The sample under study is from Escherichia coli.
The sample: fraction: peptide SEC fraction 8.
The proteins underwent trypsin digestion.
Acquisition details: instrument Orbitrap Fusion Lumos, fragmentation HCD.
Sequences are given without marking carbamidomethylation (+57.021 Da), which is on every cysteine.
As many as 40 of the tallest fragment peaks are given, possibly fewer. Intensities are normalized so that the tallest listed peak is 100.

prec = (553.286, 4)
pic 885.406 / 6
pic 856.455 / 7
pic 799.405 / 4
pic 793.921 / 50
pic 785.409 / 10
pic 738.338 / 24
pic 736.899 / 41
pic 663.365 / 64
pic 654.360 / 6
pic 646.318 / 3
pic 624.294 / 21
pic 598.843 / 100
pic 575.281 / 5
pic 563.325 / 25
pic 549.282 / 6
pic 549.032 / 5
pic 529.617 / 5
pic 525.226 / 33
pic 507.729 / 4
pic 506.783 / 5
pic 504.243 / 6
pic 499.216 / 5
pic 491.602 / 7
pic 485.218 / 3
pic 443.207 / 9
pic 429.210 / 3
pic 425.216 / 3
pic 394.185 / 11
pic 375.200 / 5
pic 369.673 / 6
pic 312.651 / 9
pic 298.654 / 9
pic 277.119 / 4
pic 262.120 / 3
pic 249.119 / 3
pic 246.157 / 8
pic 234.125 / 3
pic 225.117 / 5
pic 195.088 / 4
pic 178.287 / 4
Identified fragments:
| m/z | ion |
|---|---|
| 195.09 | b2 |
| 234.13 | internal NF-CO |
| 246.16 | y2 |
| 262.12 | internal NF |
| 277.12 | internal FE |
| 312.65 | b6 2+ |
| 369.67 | b7 2+ |
| 375.20 | y3 |
| 394.19 | b4 |
| 443.21 | b8 2+ |
| 491.60 | y13 3+ |
| 499.22 | b9-NH3 2+ |
| 504.24 | y4 |
| 506.78 | y9 2+ |
| 507.73 | b9 2+ |
| 525.23 | b5 |
| 529.62 | y14 3+ |
| 549.03 | p-NH3 4+ |
| 549.28 | p-NH3 4+ M+1 |
| 563.33 | y10 2+ |
| 575.28 | y5 |
| 598.84 | y11 2+ |
| 624.29 | b6 |
| 646.32 | y6 |
| 654.36 | y12-H2O 2+ |
| 663.37 | y12 2+ |
| 736.90 | y13 2+ |
| 738.34 | b7 |
| 785.41 | y14-NH3 2+ |
| 793.92 | y14 2+ |
| 856.46 | y8 |
| 885.41 | b8 |
Rank 1: GHAQMVNFEALRPLAAEEAR
Estimated probability: 99%
Mods: none
Monoisotopic mass: 2209.1062 Da
Bond coverage: 15 of 19
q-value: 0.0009
From protein: USG-1 protein (usg, P08390)
Organism: Escherichia coli